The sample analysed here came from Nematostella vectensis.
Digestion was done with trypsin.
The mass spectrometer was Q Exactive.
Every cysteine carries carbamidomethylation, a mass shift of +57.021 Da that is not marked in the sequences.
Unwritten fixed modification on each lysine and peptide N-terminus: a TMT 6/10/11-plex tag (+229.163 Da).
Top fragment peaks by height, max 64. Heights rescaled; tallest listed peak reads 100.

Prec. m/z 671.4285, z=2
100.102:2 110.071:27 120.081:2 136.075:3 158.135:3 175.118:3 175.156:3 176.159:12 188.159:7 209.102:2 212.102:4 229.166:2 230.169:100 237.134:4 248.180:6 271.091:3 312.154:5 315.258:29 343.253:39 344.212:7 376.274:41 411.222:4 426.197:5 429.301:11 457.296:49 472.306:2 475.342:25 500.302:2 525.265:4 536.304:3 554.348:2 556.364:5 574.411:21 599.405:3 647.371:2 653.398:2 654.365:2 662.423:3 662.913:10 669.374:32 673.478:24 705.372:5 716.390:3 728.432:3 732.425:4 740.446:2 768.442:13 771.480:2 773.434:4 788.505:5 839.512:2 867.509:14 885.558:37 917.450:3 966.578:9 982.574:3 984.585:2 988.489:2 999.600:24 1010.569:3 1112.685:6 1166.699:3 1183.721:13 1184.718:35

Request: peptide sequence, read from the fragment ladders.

Precursor: m/z 671.4285; charge: 2+; neutral mass: 1340.842 Da.

Here is the y series, read from the C-terminus and starting from water plus a proton (19.018):
y1 376.274: +357.256 = K(+229.16)
y2 475.342: +99.068 = V
y3 574.411: +99.069 = V
y4 673.478: +99.067 = V
y5 788.505: +115.027 = D
y6 885.558: +97.053 = P
y7 999.600: +114.042 = N
How far from the last y ion to MH+? 342.25 = L/I with the terminal +229.16

Series: b; read from: N-terminus; start: a proton (1.007):
b1 343.253: +342.246 = L/I with the terminal +229.16
b2 457.296: +114.043 = N
b3 554.348: +97.052 = P
b4 669.374: +115.026 = D
b5 768.442: +99.068 = V
b6 867.509: +99.067 = V
b7 966.578: +99.069 = V
Difference between MH+ less water and the last b ion: 357.26 = K(+229.16)

For the matched peptide, INPDVVVK, the calculated mass is 1340.843 Da. Note that the steps do not separate L from I.

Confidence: 99%
Peak assignments: {"y1": 376.274, "y2": 475.342, "y3": 574.411, "y4": 673.478, "y5": 788.505, "y6": 885.558, "y7": 999.600, "y7²⁺": 500.302, "b1": 343.253, "b2": 457.296, "b3": 554.348, "b4": 669.374, "b5": 768.442, "b6": 867.509, "b7": 966.578, "y5-NH3": 771.480, "y7-NH3": 982.574, "a1": 315.258, "a2": 429.301, "a5": 740.446, "a6": 839.512, "precursor-H2O²⁺": 662.423, "precursor-NH3²⁺": 662.913, "int NP": 212.102, "int PDV": 312.154, "int PDVV": 411.222, "int NPDV": 426.197, "intact tag": 230.169}